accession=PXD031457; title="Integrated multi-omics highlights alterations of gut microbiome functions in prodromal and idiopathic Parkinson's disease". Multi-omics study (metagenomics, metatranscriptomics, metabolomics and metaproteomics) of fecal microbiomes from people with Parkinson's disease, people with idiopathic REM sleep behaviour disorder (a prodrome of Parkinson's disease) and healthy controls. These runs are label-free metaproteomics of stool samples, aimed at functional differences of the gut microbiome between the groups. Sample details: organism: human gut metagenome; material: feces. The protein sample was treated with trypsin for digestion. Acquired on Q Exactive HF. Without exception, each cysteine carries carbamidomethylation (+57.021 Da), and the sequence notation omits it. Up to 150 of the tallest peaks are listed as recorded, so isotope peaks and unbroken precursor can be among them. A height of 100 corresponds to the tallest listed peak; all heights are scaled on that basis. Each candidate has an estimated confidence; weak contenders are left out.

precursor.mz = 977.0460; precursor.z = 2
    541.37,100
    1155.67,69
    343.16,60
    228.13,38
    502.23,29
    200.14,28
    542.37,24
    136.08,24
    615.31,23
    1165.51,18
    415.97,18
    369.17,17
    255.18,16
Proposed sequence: NIDVAWVPGAFEIPLIAK 0.60
Precursor neutral mass: 1952.077 Da
Peak annotations: 541.37 [y5]; 1155.67 [y11]; 228.13 [b2]; 343.16 [b3]; 200.14 [a2]; 502.23 [internal PGAFE]; 615.31 [internal PGAFEI]; 542.37 [y5 13C]